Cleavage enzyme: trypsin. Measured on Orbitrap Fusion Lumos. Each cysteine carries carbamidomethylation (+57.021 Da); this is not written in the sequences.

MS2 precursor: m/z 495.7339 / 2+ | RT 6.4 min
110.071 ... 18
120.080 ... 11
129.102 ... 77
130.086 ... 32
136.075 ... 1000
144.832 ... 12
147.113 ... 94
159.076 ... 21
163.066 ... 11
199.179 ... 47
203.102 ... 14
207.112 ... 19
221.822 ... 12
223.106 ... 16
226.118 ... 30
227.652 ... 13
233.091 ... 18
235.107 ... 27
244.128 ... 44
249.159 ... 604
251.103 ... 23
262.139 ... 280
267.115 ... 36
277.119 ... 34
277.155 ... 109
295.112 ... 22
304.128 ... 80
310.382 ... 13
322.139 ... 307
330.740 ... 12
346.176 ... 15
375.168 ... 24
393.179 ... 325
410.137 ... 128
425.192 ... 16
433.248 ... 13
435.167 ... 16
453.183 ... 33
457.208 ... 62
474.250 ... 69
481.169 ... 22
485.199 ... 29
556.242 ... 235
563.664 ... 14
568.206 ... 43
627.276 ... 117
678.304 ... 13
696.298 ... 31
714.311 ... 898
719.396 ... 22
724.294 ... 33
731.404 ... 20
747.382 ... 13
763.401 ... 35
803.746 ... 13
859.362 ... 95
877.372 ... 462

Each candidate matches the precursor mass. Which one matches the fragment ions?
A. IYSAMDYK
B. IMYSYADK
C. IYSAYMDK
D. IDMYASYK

Choice C (IYSAYMDK). Series b and y, matched ions: 6 for A, 3 for B, 8 for C and 2 for D.

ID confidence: secure
Interpreted peaks: y1-H2O+ 129.102, y1-NH3+ 130.086, imm. Y 136.075, y1+ 147.113, internal-SA 159.076, internal-AY-CO 207.112, internal-YS-CO 223.106, internal-YS-H2O 233.091, internal-AY 235.107, y2-H2O+ 244.128, a2+ 249.159, internal-YS 251.103, y2+ 262.139, internal-YM-CO 267.115, b2+ 277.155, internal-YM 295.112, internal-YSA-H2O 304.128, internal-YSA 322.139, b3-H2O+ 346.176, y3-H2O+ 375.168, y3+ 393.179, internal-YMD 410.137, internal-SAYM 453.183, internal-YSAY 485.199, y4+ 556.242, y5+ 627.276, y6-H2O+ 696.298, y6+ 714.311, y7-H2O+ 859.362, y7+ 877.372